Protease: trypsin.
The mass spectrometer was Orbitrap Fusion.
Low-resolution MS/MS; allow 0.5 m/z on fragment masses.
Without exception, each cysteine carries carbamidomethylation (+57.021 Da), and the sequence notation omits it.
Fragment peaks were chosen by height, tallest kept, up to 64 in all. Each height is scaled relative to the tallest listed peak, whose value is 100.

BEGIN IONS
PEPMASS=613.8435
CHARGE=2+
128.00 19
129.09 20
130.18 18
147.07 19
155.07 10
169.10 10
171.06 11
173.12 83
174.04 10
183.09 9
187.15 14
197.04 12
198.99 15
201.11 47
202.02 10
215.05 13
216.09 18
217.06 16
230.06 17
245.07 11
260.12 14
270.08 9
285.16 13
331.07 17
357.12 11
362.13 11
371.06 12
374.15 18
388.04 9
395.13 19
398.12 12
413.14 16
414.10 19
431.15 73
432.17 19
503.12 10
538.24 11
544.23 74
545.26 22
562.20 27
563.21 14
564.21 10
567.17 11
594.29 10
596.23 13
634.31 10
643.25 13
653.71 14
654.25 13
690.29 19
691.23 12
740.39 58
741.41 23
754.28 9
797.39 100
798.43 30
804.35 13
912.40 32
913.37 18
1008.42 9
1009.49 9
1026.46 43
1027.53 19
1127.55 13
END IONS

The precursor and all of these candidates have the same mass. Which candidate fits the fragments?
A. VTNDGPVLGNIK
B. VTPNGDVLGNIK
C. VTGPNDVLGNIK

Choice A (VTNDGPVLGNIK). b and y ions matched in the spectrum: 14 for A, 10 for B and 10 for C.

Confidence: firm
Fragment matches: 797.39 = y8, 173.12 = a2, 544.23 = y5, 431.15 = y4, 740.39 = y7, 201.11 = b2, 1026.46 = y10, 912.40 = y9, 798.43 = y8 iso1, 741.41 = y7 iso1, 545.26 = y5 iso1, 129.09 = y1-18, 1027.53 = y10 iso1, 432.17 = y4 iso1, 147.07 = y1, 414.10 = y4-17, 374.15 = y3, 913.37 = y9 iso1, 413.14 = y4-18 or b4-17, 260.12 = y2, 1127.55 = y11, 643.25 = y6, 357.12 = y3-17, 567.17 = b6-17, 1009.49 = y10-17, 1008.42 = y10-18, 183.09 = b2-18